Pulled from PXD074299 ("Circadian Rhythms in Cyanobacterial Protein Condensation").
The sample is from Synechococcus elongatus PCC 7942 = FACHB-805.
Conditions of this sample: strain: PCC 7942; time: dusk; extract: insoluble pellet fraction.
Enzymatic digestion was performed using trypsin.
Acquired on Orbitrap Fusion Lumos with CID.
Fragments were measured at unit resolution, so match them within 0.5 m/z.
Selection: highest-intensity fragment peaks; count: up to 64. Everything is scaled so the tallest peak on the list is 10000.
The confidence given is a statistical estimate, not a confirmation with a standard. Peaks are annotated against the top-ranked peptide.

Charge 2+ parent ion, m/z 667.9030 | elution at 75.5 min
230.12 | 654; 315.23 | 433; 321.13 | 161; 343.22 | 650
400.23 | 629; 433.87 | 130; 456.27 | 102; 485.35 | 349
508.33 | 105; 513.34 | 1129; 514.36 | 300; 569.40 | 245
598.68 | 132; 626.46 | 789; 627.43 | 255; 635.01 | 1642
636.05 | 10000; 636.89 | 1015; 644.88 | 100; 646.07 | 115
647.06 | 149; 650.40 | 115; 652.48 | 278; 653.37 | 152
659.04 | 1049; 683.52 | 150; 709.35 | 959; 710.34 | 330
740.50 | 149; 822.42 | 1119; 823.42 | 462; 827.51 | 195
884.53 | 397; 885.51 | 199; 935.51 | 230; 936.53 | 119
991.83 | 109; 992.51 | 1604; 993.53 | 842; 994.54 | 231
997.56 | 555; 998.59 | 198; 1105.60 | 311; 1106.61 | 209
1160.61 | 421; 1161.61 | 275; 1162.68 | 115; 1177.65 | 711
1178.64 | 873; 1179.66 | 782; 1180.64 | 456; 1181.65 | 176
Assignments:
ion	m/z
y7	709.35
y8 +I	822.42
y9 +I	935.51
y10 +G	992.51
b1 +[TMT6plex]-I	343.22
b2 +G	400.23
b3 +I	513.34
b4 +I	626.46
b6 +GG	740.50
b7 +S	827.51
b8 +G	884.53
b9 +L	997.56
b10 +Y	1160.61
a1	315.23
a3	485.35
precursor-18^2	659.04
b3 M+1	514.36
b4 M+1	627.43
y7 M+1	710.34
y8 M+1	823.42
b8 M+1	885.51
y9 M+1	936.53
y10 M+1	993.53
b9 M+1	998.59
b10 M+1	1161.61
Candidate sequences:
- [TMT6plex]-IGIIGGSGLYR: firm, 99%
Modifications: a TMT 6/10/11-plex tag on the N-terminus; Elemental formula: C58[13C]4H104N15[15N]O16; Calculated monoisotopic mass: 1333.7921 Da; Mass error: -0.5 ppm; Bond coverage: 9 of 10; Protein match: S-methyl-5'-thioadenosine phosphorylase (mtnP, Q31PR6); Taxon: Synechococcus elongatus; Order not fixed by the main ion series: none